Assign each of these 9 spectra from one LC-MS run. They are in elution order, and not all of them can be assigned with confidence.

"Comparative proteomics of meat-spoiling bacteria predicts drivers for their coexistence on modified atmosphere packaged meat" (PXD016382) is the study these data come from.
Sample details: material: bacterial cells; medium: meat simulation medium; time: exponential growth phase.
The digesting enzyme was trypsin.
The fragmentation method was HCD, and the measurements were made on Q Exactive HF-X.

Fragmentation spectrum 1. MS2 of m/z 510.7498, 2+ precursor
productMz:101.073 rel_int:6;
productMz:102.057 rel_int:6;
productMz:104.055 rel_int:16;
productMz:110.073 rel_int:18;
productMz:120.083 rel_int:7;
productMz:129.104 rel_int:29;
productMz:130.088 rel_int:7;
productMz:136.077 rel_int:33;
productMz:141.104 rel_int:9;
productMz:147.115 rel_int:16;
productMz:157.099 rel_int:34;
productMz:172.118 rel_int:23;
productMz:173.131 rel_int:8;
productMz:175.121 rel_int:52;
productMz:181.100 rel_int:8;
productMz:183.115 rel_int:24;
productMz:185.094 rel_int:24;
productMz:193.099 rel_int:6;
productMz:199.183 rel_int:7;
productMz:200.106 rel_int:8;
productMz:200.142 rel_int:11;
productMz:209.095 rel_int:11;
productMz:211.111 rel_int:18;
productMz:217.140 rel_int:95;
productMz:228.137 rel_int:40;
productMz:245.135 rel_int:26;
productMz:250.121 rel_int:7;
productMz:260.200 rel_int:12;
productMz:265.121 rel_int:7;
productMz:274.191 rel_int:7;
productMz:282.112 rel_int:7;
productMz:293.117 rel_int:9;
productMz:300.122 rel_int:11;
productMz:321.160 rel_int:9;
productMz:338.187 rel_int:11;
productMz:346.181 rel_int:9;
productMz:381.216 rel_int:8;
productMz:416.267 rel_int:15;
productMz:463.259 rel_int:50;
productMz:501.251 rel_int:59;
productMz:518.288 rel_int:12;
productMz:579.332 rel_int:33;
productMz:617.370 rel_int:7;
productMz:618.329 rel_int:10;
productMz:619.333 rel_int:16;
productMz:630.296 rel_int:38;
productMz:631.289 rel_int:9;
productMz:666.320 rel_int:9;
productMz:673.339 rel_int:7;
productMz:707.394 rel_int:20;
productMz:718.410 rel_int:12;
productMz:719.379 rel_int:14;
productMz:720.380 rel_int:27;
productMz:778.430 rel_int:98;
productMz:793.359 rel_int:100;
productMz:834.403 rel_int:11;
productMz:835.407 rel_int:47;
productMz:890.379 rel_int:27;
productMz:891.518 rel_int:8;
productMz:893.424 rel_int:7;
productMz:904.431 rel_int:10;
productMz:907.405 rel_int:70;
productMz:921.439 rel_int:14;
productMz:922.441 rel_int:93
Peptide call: INYEYYR
Posterior probability: 99%
Ion assignments:
102.057: immonium E
136.077: immonium Y
175.121: y1
200.142: a2
211.111: b2-NH3
228.137: b2
321.160: y2-NH3
338.187: y2
501.251: y3
630.296: y4
793.359: y5
890.379: y6-NH3
907.405: y6

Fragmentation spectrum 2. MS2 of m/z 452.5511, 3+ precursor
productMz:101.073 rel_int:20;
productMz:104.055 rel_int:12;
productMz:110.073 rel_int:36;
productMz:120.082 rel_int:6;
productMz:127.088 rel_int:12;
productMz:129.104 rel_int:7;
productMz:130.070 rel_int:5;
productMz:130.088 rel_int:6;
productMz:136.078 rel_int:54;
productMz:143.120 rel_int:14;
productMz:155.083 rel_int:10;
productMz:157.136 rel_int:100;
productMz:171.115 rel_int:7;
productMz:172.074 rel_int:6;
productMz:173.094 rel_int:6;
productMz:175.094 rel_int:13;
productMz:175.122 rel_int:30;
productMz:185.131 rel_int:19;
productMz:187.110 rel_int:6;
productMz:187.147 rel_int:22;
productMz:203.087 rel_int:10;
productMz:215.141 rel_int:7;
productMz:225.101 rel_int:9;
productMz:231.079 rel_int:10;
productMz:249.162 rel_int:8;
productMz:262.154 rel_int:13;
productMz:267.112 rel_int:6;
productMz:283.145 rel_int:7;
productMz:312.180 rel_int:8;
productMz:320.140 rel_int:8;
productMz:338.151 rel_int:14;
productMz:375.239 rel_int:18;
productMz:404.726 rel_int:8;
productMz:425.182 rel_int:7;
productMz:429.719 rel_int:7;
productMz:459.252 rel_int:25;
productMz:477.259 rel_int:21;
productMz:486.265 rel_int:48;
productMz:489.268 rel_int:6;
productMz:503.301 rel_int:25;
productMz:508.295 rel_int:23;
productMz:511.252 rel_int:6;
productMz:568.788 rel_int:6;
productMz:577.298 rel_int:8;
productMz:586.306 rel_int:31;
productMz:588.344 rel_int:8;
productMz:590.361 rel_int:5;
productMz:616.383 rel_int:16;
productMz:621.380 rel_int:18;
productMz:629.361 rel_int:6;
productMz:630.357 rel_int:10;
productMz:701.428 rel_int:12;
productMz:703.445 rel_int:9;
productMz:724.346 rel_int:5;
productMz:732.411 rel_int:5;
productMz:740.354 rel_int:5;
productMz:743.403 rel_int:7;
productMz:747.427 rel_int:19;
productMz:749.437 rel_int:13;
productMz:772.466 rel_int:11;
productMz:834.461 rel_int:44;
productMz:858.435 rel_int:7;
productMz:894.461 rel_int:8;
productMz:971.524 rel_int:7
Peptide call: NGYYDNGIFHR
Posterior probability: 90%
Ion assignments:
110.073: immonium H
120.082: immonium F
136.078: immonium Y
172.074: b2
175.122: y1
312.180: y2
429.719: y7^2+
459.252: y3
511.252: y8^2+
629.361: y5
743.403: y6
858.435: y7

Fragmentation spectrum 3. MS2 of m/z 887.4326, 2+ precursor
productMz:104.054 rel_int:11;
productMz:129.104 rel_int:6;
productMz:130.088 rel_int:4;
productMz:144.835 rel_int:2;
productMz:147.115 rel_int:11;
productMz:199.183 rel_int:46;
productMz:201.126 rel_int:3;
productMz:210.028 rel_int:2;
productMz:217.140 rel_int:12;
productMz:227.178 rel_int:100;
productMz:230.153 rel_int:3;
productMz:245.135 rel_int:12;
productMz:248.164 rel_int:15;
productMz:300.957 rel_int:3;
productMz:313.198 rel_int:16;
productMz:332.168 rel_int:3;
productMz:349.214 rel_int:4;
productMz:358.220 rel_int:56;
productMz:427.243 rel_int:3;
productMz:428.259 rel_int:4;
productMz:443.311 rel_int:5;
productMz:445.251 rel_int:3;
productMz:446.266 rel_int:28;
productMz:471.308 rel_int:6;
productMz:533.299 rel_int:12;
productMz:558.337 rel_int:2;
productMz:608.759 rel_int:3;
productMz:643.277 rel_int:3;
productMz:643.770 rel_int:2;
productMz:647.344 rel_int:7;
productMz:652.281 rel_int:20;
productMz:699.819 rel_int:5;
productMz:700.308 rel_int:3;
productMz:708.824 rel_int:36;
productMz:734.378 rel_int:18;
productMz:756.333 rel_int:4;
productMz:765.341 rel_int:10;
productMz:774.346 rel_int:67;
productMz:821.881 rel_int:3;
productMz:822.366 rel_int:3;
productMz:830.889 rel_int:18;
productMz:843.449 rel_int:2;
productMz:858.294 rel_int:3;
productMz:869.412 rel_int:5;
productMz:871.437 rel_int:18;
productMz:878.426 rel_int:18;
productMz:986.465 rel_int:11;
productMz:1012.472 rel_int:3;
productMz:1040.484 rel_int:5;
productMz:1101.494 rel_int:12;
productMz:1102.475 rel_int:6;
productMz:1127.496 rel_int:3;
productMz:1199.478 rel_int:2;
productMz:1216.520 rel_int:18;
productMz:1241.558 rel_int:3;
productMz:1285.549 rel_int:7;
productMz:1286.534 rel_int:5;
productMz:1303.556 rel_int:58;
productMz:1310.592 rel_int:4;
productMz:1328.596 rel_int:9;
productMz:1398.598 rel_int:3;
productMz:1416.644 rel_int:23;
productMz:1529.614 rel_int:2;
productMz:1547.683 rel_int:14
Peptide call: LLMLSDDDHSNSPTTK
Posterior probability: 99%
Ion assignments:
104.054: immonium M
129.104: y1-H2O
130.088: y1-NH3
147.115: y1
199.183: a2
201.126: internal-LS
217.140: internal-LM-CO
227.178: b2
230.153: y2-H2O
245.135: internal-LM
248.164: y2
332.168: internal-MLS
349.214: y3
358.220: b3
428.259: y4-H2O
443.311: a4
445.251: internal-LMLS
446.266: y4
471.308: b4
533.299: y5
558.337: b5
608.759: y11^2+
643.277: y12-H2O^2+
643.770: y12-NH3^2+
647.344: y6
652.281: y12^2+
699.819: y13-H2O^2+
700.308: y13-NH3^2+
708.824: y13^2+
734.378: y7
765.341: y14-H2O^2+
774.346: y14^2+
821.881: y15-H2O^2+
830.889: y15^2+
871.437: y8
878.426: p-H2O^2+
986.465: y9
1040.484: b9
1101.494: y10
1216.520: y11
1241.558: b11
1285.549: y12-H2O
1286.534: y12-NH3
1303.556: y12
1310.592: b12-H2O
1328.596: b12
1416.644: y13
1547.683: y14

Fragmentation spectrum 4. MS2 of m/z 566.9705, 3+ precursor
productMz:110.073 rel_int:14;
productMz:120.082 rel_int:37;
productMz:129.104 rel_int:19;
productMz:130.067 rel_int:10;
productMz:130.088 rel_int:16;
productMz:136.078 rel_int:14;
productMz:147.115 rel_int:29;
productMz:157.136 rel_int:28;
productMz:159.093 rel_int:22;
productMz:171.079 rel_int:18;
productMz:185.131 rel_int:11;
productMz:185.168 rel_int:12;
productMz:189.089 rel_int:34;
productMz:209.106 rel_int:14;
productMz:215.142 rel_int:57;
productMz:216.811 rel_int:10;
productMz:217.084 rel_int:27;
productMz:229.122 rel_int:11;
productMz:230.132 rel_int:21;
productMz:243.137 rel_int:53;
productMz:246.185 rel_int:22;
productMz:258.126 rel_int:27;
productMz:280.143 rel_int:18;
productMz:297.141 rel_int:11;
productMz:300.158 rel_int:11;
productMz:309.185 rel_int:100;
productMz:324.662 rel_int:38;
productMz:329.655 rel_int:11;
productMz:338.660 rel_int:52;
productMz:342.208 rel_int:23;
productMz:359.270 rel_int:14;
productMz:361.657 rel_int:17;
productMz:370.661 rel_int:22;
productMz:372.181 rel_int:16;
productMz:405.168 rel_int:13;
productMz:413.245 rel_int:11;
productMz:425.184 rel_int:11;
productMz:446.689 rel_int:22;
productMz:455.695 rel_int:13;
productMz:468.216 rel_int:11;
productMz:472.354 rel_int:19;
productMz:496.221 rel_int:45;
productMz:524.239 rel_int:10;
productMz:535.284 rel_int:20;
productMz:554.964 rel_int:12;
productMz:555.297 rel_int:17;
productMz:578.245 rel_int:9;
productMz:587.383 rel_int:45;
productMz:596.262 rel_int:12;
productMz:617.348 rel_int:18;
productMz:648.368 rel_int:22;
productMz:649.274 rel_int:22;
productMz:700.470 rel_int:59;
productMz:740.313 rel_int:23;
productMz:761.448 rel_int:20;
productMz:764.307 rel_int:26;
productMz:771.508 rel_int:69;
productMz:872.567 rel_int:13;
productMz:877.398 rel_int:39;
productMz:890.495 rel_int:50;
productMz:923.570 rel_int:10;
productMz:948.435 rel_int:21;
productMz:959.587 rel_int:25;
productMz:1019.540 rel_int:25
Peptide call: SEAHAPM(+15.99)STAIDLLVK
Posterior probability: 99%
Ion assignments:
110.073: immonium H
129.104: y1-H2O
130.088: y1-NH3
147.115: y1
189.089: a2
217.084: b2
246.185: y2
280.143: internal-AHA
297.141: b6^2+
300.158: internal-AID
342.208: internal-IDL
359.270: y3
361.657: b7-H2O^2+
370.661: b7^2+
405.168: b8-H2O^2+
413.245: internal-AIDL
425.184: b4
455.695: b9-H2O^2+
472.354: y4
496.221: b5
587.383: y5
700.470: y6
740.313: b7
771.508: y7
959.587: y9
Probable second peptide in the scan: IEELLDTTAK [z=2] - b2 243.137, b3 372.181, y6 648.368, y7 761.448, y8 890.495, y9 1019.540

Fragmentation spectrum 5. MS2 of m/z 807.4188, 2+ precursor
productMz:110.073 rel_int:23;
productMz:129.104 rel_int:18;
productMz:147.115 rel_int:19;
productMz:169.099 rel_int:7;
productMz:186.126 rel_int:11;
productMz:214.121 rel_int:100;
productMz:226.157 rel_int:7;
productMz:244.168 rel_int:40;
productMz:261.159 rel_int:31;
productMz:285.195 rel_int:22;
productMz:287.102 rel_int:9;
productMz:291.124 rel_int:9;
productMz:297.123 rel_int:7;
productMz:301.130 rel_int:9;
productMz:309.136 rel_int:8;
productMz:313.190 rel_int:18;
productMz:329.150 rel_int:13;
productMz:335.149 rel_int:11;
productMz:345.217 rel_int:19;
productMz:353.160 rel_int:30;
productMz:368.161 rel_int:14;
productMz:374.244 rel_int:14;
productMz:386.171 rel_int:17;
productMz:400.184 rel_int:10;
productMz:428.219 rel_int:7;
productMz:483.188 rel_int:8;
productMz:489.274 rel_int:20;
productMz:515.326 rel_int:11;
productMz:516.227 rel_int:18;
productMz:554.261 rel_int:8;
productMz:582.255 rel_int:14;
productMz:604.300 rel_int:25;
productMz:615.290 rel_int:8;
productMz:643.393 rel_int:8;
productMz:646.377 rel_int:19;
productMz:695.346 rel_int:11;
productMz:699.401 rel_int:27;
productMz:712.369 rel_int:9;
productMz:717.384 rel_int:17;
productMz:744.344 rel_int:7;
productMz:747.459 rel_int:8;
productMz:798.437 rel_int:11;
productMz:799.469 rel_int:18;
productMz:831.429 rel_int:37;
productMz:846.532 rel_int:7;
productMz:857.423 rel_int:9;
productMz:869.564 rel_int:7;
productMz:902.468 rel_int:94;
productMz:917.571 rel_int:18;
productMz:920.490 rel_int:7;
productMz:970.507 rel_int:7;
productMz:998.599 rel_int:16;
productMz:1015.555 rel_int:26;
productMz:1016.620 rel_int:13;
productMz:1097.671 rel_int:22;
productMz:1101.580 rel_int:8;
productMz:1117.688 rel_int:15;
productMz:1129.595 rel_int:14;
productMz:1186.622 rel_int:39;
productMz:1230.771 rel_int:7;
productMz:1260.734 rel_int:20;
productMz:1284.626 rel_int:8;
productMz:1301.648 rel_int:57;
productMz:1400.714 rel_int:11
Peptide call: GGVVDGNIANLDDINK
Posterior probability: 99%
Ion assignments:
129.104: y1-H2O
147.115: y1
186.126: a3
214.121: b3
261.159: y2
285.195: a4
287.102: internal-DGN
313.190: b4
374.244: y3
386.171: internal-VDGN
428.219: b5
489.274: y4
582.255: b7-NH3
604.300: y5
695.346: b8-NH3
712.369: b8
717.384: y6
831.429: y7
902.468: y8
1015.555: y9
1129.595: y10
1186.622: y11
1284.626: y12-NH3
1301.648: y12
1400.714: y13
Probable second peptide in the scan: NTHYVELIQGITPK [z=2] - y2 244.168, y3 345.217, b3 353.160, y5 515.326, b4 516.227, b6 744.344, b7 857.423, b8 970.507, y9 998.599, y10 1097.671, y11 1260.734

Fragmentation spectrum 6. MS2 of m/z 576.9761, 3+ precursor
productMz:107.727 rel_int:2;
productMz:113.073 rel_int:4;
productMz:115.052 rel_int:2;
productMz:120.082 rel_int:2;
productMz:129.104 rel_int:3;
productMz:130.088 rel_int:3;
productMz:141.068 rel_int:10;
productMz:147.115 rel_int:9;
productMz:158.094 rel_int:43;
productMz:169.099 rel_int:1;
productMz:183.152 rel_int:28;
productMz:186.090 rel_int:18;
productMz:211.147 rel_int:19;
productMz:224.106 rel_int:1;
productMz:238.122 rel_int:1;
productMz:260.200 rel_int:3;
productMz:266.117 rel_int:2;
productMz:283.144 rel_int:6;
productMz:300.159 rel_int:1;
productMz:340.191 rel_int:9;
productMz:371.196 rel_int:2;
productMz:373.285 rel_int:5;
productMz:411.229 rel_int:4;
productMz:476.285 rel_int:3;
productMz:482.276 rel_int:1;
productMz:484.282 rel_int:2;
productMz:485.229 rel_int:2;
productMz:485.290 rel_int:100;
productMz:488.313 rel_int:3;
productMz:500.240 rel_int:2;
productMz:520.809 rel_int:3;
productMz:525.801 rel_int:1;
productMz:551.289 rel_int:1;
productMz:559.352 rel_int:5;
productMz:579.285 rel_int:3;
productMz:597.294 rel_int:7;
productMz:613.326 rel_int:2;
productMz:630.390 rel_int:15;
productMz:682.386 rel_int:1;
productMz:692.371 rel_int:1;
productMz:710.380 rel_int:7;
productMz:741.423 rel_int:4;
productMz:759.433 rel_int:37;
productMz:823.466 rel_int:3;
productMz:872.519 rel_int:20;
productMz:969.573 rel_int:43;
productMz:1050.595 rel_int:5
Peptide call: HFLNINSVNESDVLK
Posterior probability: 60%
Ion assignments:
120.082: immonium F
129.104: y1-H2O
130.088: y1-NH3
147.115: y1
260.200: y2

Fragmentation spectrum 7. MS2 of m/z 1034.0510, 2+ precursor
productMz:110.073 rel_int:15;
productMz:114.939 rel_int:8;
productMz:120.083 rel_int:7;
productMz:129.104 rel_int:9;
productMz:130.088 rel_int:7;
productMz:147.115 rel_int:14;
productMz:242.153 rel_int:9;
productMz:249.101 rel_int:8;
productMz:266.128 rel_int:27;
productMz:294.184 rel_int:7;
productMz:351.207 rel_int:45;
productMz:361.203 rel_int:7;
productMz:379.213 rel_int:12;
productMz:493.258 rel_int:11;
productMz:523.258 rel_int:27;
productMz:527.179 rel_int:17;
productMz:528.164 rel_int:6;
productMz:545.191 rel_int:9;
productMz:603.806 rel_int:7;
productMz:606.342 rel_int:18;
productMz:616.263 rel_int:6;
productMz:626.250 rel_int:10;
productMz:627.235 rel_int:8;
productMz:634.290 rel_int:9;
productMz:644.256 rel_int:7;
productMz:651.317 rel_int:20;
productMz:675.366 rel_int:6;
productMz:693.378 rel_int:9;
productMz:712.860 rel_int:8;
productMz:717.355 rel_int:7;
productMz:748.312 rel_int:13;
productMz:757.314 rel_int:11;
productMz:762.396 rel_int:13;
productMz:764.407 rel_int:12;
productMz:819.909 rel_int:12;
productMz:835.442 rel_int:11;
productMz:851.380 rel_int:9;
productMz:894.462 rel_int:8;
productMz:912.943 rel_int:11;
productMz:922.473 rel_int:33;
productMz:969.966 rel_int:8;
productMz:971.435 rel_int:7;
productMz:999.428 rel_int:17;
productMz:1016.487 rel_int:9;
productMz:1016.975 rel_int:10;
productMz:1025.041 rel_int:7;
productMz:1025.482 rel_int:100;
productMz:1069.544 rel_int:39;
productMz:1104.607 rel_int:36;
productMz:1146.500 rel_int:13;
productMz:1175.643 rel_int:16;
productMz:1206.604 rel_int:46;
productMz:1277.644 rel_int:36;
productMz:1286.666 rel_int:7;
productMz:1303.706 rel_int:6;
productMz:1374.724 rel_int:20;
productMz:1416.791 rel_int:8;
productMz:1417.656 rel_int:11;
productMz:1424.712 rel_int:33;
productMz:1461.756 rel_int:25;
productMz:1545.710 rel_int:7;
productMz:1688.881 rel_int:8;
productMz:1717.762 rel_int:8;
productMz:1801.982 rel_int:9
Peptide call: HQINISPTDVVSAVTMAQR
Posterior probability: 90%
Ion assignments:
110.073: immonium H
249.101: b2-NH3
266.128: b2
361.203: b3-H2O
379.213: b3
493.258: b4
606.342: b5
675.366: b6-H2O
693.378: b6
1025.041: p-H2O^2+
1374.724: y13
1461.756: y14
1688.881: y16
1801.982: y17
Probable second peptide in the scan: ENGEDVFAHFSAIQGDGFK [z=2] - y1 147.115, y2 294.184, y3 351.207, y5 523.258, b5 545.191, b6 644.256, y6 651.317, y7 764.407, y8 835.442, y9 922.473, b9 999.428, y10 1069.544, b10 1146.500, y11 1206.604, y12 1277.644, b13 1417.656, y13 1424.712, b14 1545.710, b16 1717.762

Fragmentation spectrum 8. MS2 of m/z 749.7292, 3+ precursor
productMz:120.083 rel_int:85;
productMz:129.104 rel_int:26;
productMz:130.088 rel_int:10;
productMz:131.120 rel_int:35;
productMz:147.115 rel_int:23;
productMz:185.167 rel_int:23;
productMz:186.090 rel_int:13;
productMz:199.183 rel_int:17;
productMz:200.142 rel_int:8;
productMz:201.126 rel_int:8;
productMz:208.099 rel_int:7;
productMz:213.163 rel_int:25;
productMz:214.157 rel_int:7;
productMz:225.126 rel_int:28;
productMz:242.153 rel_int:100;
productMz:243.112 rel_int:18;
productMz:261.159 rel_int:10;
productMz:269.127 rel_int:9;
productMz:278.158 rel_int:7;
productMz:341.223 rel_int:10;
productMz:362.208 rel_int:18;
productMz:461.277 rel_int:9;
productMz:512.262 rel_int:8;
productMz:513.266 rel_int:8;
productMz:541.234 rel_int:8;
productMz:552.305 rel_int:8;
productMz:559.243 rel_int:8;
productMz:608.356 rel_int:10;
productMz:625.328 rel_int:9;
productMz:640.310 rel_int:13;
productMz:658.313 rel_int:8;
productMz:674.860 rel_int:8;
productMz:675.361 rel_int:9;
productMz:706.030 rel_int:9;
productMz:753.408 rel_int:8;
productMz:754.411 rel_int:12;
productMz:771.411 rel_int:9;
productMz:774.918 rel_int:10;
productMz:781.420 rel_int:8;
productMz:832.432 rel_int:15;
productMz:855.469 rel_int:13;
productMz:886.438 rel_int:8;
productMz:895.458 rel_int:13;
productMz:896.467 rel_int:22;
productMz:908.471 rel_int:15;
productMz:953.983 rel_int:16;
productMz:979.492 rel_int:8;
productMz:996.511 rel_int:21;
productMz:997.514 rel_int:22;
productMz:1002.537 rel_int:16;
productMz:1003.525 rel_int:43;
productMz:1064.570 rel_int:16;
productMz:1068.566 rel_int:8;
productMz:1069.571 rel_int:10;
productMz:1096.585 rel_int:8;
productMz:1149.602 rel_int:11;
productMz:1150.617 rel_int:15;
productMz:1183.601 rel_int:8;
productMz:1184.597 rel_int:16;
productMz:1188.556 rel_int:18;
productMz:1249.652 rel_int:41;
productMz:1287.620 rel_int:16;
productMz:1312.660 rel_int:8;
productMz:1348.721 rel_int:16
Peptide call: IQVDGADSLVGQGVHYFVTNK
Posterior probability: 99%
Ion assignments:
120.083: immonium F
129.104: y1-H2O
130.088: y1-NH3
147.115: y1
185.167: internal-LV-CO
186.090: internal-GQ
201.126: internal-SL
213.163: internal-LV
214.157: a2
225.126: b2-NH3
242.153: b2
243.112: internal-GQG
261.159: y2
341.223: b3
362.208: y3
461.277: y4
513.266: b5
608.356: y5
625.328: y11^2+
674.860: y12^2+
675.361: y12^2+ isotope
753.408: y6-H2O
771.411: y6
774.918: y14^2+
832.432: y15^2+
896.467: y17^2+
908.471: y7
953.983: y18^2+
1003.525: y19^2+
1064.570: y9
1183.601: b12
1249.652: y11
1348.721: y12

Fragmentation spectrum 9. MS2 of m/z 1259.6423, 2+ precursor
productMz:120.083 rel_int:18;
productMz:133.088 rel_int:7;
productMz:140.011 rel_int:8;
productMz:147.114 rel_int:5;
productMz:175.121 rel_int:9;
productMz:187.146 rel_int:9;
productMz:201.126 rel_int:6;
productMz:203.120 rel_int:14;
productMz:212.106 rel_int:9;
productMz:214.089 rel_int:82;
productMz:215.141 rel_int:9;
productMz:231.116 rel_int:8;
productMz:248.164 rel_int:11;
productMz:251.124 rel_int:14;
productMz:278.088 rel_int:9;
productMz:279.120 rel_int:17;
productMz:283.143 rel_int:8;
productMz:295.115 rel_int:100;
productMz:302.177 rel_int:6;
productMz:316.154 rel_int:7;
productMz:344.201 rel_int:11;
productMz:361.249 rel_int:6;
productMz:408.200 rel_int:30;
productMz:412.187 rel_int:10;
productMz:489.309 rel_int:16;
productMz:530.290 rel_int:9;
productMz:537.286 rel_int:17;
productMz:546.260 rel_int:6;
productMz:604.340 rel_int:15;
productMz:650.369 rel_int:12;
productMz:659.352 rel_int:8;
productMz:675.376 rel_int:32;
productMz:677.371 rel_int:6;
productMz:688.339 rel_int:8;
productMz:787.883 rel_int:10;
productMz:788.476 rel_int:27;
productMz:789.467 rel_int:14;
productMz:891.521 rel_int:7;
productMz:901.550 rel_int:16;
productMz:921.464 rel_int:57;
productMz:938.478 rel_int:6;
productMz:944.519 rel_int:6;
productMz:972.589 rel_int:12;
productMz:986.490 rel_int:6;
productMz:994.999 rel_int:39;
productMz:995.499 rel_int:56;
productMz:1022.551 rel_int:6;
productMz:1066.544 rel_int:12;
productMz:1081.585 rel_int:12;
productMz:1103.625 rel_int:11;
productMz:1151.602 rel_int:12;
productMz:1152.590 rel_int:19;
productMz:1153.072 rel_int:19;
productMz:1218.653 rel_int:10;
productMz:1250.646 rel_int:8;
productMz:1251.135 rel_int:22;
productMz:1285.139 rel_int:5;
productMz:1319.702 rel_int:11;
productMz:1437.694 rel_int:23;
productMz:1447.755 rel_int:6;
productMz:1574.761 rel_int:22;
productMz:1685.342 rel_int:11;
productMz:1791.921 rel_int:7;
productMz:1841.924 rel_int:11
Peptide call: TISLDFPGIHGNDEMGAIISQFR
Posterior probability: 99%
Ion assignments:
120.083: immonium F
175.121: y1
187.146: a2
215.141: b2
302.177: b3
316.154: internal-SLD
530.290: b5
537.286: y4
650.369: y5
659.352: b6-H2O
787.883: y14^2+
891.521: y8
921.464: y17^2+
944.519: b9
986.490: y18-NH3^2+
994.999: y18^2+
995.499: y18^2+ isotope
1022.551: y9
1081.585: b10
1151.602: y10
1250.646: p-H2O^2+
1251.135: p-NH3^2+
1437.694: y13
1574.761: y14
1841.924: y17
Probable second peptide in the scan: FM(+15.99)LPNAEYLIHQPMGGAVGGTQQTDMAIIADQLTK [z=3] - y1 147.114, y2 248.164, b2 295.115, y3 361.249, b3 408.200, y4 489.309, y5 604.340, y6 675.376, y8 901.550, y9 972.589, y10 1103.625, y11 1218.653, y12 1319.702